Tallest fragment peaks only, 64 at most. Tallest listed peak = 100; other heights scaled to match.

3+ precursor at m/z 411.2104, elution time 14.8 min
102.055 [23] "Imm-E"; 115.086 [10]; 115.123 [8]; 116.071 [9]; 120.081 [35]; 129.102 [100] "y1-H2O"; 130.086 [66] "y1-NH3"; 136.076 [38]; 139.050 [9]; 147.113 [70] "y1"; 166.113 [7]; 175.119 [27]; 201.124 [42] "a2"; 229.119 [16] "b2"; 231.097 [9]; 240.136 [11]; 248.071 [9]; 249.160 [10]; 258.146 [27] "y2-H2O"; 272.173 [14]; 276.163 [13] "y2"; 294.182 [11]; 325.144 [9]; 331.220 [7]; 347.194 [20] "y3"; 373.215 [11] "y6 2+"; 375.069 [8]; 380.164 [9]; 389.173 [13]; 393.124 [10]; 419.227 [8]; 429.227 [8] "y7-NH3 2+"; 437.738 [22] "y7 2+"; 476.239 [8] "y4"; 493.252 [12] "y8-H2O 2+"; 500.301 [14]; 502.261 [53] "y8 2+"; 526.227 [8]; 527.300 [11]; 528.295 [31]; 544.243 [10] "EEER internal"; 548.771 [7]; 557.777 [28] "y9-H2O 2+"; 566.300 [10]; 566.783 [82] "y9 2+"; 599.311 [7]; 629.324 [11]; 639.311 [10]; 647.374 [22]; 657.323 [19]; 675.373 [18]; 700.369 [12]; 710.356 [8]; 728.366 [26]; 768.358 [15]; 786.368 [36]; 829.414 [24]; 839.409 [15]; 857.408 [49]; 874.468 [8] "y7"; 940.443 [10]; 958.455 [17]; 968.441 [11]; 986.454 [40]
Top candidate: VEEERIEAEK
Match confidence: 99%
Monoisotopic mass: 1230.6092 Da; Mass error: +0.1 ppm; Backbone bonds with an ion: 8 of 9; Measured neutral mass: 1230.609 Da; Residues whose order the peaks leave open: R5-I6

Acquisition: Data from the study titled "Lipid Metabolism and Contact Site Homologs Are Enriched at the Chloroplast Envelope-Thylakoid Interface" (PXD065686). Taxon: Lathyrus oleraceus. The enzyme used for digestion was trypsin. Instrument for these spectra: Orbitrap Eclipse.